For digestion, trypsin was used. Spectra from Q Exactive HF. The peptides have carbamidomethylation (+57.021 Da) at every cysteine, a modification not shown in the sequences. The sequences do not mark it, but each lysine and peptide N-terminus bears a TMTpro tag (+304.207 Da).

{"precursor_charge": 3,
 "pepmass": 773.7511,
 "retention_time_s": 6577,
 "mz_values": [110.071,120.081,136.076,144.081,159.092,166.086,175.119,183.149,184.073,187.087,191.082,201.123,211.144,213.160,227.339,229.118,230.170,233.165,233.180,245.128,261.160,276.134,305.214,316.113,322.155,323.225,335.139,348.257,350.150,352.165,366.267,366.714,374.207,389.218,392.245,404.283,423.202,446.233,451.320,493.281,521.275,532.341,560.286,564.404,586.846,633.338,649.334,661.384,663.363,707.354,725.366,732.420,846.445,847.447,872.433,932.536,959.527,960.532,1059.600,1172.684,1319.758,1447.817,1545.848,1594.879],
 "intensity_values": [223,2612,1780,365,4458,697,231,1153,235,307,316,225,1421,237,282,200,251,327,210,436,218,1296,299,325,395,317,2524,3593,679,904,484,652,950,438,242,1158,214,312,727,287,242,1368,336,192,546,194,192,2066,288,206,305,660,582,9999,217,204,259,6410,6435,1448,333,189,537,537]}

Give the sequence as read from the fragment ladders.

The precursor's neutral mass is 2318.231 Da, given m/z 773.7511 and charge 3+.

Start at 19.018 (water plus a proton) and follow the y series from the C-terminus:
y1 166.086: +147.068 = F
y2 352.165: +186.079 = W
y ion 725.366: +373.201 = a gap, left open
y ion 872.433: +147.067 = F
How far from the last y ion to MH+? 1446.81 = a gap, left open

b-ion ladder, read starting at the N-terminus, from a single proton (1.007):
b1 404.283: +403.276 = V with the terminal +304.21
b2 532.341: +128.058 = Q
b3 661.384: +129.043 = E
b4 732.420: +71.036 = A
b5 847.447: +115.027 = D
b6 960.532: +113.085 = L/I
b7 1059.600: +99.068 = V
b8 1172.684: +113.084 = L/I
b9 1319.758: +147.074 = F
b10 1447.817: +128.059 = Q
b11 1594.879: +147.062 = F

What the steps support is VQEADLVLFQF<373.201>WF; they leave the rest open. Each L may be isoleucine.

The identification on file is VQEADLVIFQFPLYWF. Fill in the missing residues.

Gap 373.201 -> PLY (373.200)
Calculated mass 2318.231 Da; observed 2318.231 Da.

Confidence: almost certain
Identified fragments:
120.081 → F immonium
136.076 → Y immonium
159.092 → W immonium
166.086 → y1
183.149 → int. PL-28
201.123 → int. DL-28
211.144 → int. PL
213.160 → int. LV
229.118 → int. DL
233.165 → int. IF-28
245.128 → int. FP
261.160 → int. IF
276.134 → int. FQ
305.214 → whole tag
316.113 → int. EAD
322.155 → int. YW-28
350.150 → int. YW
352.165 → y2
374.207 → int. PLY
389.218 → int. IFQ
404.283 → b1
423.202 → int. FQF
521.275 → int. FPLY
532.341 → b2
560.286 → int. PLYW
661.384 → b3
725.366 → y5
732.420 → b4
847.447 → b5
872.433 → y6
932.536 → a6
960.532 → b6
1059.600 → b7
1172.684 → b8
1319.758 → b9
1447.817 → b10
1594.879 → b11